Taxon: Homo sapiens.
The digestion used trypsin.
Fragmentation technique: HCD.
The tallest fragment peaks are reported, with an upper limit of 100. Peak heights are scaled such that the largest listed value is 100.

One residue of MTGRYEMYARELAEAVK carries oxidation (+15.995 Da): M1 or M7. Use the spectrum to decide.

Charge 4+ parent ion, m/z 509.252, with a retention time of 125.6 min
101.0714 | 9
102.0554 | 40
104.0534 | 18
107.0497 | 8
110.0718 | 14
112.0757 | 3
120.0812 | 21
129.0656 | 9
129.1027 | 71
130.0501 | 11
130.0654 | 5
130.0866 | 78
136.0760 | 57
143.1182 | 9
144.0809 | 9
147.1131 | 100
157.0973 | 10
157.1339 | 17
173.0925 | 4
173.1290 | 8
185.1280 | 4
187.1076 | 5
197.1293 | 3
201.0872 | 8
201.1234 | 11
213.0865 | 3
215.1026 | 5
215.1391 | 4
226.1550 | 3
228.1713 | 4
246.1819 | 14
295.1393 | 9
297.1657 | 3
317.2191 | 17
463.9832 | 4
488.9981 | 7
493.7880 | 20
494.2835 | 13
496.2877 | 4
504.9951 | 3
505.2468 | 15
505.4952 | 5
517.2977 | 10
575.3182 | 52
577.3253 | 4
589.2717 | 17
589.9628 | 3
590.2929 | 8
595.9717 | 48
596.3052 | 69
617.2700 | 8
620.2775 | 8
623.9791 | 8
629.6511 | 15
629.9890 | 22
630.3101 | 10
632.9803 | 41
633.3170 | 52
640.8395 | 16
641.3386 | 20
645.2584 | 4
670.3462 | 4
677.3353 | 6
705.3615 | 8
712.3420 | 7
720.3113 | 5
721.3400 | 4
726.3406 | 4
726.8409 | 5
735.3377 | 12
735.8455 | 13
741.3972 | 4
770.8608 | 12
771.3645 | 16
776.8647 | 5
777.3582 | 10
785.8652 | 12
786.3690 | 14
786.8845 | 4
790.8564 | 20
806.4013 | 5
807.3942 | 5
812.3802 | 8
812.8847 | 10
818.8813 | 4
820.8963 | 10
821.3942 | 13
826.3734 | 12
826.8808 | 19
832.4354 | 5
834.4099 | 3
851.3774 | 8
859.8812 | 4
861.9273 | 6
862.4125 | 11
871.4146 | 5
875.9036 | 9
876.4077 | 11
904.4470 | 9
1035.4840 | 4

The ion evidence from y_15+++ at 595.9717, y_16+++ at 629.6511 and y_11++ at 640.8395 matches a modified M1 and not a modification on M7. The site is M1, that is, M(+15.99)TGRYEMYARELAEAVK.

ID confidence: highly likely, 95%
Next best: MTGRYEM(+15.99)YARELAEAVK [less likely, 5%]
Fragment assignments, taking the likeliest candidate:
mz,ion
147.1131,y_1
130.0866,y_1-NH3
129.1027,y_1-H2O
596.3052,y_15+++ isotope
136.0760,imm. Y
575.3182,y_10++
595.9717,y_15+++
102.0554,imm. E
629.9890,y_16+++ isotope
641.3386,y_11++ isotope
493.7880,y_9++
104.0534,imm. M
317.2191,y_3
640.8395,y_11++
629.6511,y_16+++
246.1819,y_2
786.3690,b_13-H2O++ isotope
785.8652,b_13-H2O++
517.2977,y_5
705.3615,y_12++
786.8845,y_13++
228.1713,y_2-H2O
504.9951,parent-NH3++++